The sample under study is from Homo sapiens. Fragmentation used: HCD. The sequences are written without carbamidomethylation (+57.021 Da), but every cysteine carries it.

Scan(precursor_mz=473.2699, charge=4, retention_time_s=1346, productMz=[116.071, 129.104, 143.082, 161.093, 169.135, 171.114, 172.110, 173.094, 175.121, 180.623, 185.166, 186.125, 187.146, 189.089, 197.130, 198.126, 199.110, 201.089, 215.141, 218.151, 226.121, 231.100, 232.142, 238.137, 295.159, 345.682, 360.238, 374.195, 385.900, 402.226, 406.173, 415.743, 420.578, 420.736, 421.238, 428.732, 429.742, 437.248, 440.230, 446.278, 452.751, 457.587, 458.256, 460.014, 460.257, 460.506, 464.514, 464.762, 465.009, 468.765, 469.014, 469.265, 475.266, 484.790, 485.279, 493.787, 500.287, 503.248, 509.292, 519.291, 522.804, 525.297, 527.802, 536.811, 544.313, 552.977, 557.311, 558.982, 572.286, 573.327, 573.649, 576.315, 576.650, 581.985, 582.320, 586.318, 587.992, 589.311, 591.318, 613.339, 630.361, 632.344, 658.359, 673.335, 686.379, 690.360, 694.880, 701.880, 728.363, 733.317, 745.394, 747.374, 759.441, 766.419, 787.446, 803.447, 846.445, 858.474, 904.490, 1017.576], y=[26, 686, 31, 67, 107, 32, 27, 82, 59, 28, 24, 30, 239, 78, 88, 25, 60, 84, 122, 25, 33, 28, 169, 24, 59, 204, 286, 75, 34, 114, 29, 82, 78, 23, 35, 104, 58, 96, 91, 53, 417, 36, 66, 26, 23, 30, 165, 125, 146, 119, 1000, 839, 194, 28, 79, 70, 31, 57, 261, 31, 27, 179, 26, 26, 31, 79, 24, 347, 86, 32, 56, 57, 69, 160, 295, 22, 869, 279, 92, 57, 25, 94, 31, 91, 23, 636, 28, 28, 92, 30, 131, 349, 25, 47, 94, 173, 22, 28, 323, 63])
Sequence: KSTGKENKITITNDKGR - very strong, 99%
Precursor mass error: +9.2 ppm | Share of listed intensity explained: 68% | Backbone bonds with an ion: 15 of 16 | Neutral mass: 1889.050 Da | Residues whose order the peaks leave open: G4-K5
Ions assigned: p-NH3^4 = 469.014, y16^3 = 587.992, p-NH3^4 13C = 469.265, y6 = 690.360, y8^2 = 452.751, y15^3 = 558.982, y8 = 904.490, y3 = 360.238, y5 = 589.311, y9^2 = 509.292, internal-IT-CO = 187.146, y6^2 = 345.682, y4 = 475.266, y14^3 = 525.297, y7 = 803.447, y2 = 232.142, b7 = 745.394, internal-IT = 215.141, p-H2O^4 = 468.765, y7^2 = 402.226, b8-NH3^2 = 428.732, b8^2 = 437.248, y14^2 = 787.446, b7-NH3 = 728.363, y6-NH3 = 673.335, internal-IT-H2O = 197.130, y5-NH3 = 572.286, b5-NH3 = 485.279, internal-ST = 189.089, y11^3 = 420.578, b9^2 = 493.787, internal-ST-CO = 161.093, y9 = 1017.576, b2-NH3 = 199.110, y1 = 175.121, y5^2 = 295.159, b6-H2O = 613.339, y9-H2O^2 = 500.287, b10^2 = 544.313, internal-GK = 186.125, y3^2 = 180.623, y12^2 = 694.880, b9-H2O^2 = 484.790, b16^2 = 858.474, y3-NH3^2 = 172.110, y11^2 = 630.361, b2-H2O = 198.126, y4^2 = 238.137, y12-NH3^2 = 686.379